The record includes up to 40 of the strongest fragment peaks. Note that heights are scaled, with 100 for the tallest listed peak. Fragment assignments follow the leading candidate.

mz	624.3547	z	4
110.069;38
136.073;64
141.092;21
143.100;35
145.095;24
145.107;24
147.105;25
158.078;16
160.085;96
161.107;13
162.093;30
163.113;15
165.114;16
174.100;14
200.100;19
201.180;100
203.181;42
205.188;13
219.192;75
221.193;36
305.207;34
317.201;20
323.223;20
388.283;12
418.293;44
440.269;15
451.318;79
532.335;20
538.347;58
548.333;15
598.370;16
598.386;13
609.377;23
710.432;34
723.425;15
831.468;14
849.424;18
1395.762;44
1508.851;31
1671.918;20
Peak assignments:
  136.073 Imm-Y
  418.293 b1
  451.318 y1
  532.335 b2
  538.347 y2
  609.377 y3
  710.432 y4
  849.424 b5
  1395.762 b7
  1508.851 b8
  1671.918 b9
Putative peptide: [+304.2054]-INSDDK[+304.2054]NLYLTASK[+304.2054]
Chance of being right: 0.99
Mods: an iTRAQ 8-plex tag on the N-terminus, an iTRAQ 8-plex tag on K6 and an iTRAQ 8-plex tag on K14
Elemental formula: C89[13C]21H184N27[15N]3O34
Monoisotopic mass: 2493.4207 Da
Error: -12.4 ppm
Explained intensity: 34%
Cleavages seen: 10 of 13
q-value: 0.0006
Neutral mass: 2493.390 Da
Order not shown by the fragments: S3-D5, K6-N7

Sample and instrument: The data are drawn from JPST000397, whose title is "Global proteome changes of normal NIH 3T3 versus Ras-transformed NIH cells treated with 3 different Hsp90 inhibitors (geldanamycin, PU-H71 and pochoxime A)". Sample source (organism): Mus musculus. Sample conditions: material: cultured fibroblast cells; time: 24 h treatment; medium: DMEM with 10% fetal bovine serum; mixed in run: normal NIH-3T3 and Ras-transformed NIH-3T3 cells treated with vehicle (DMSO), geldanamycin, PU-H71 or pochoxime A. Cleavage enzyme: trypsin. Acquisition was done on TripleTOF 5600.